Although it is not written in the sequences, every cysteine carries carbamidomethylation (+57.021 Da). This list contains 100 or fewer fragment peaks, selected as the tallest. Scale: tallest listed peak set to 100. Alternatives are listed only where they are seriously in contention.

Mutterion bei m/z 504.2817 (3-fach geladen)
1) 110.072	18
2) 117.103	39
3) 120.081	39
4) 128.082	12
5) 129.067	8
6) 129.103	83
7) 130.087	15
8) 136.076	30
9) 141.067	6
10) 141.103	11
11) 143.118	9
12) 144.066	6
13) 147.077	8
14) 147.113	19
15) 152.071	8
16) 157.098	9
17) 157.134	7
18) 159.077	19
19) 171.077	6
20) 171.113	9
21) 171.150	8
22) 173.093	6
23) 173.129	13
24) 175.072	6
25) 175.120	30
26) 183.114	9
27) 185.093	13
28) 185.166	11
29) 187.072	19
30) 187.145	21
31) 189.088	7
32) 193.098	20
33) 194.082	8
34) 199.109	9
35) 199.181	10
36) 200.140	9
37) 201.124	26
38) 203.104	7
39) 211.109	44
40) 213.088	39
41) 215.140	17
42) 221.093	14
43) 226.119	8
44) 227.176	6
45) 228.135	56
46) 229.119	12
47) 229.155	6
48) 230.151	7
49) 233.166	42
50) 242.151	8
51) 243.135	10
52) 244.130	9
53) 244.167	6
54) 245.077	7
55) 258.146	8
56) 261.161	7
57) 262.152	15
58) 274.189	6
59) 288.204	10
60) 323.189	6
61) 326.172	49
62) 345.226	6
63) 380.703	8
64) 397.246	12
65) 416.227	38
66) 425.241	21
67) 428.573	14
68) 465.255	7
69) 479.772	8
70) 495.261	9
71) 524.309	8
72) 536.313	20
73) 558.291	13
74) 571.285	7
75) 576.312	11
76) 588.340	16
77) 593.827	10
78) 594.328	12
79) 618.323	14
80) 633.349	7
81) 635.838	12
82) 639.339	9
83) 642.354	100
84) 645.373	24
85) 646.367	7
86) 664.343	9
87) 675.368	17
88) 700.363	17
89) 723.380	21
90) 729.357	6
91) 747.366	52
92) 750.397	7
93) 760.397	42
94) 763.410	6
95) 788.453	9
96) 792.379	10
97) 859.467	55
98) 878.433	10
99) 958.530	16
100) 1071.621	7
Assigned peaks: 175.120 [y1], 200.140 [a2], 211.109 [b2-NH3], 228.135 [b2], 323.189 [y6++], 326.172 [int PDL], 380.703 [y7++], 416.227 [y4], 425.241 [int PDLV], 428.573 [y12+++], 479.772 [y9++], 524.309 [int PDLVV], 536.313 [y10++], 593.827 [y11++], 594.328 [y11++ 13C], 633.349 [y12-H2O++], 639.339 [int PDLVVD], 642.354 [y12++], 645.373 [y6], 760.397 [y7], 859.467 [y8], 958.530 [y9], 1071.621 [y10]
Proposed sequence: VQPDLVVDTKPSGR (0.99)
PTMs: none | Formula: C65H111N19O22 | Calculated mass: 1509.8151 Da | Precursor error: +5.4 ppm | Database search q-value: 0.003 | Neutral mass: 1509.823 Da

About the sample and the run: Protein digestion was performed with trypsin. MS instrument: Q Exactive | fragmentation: HCD.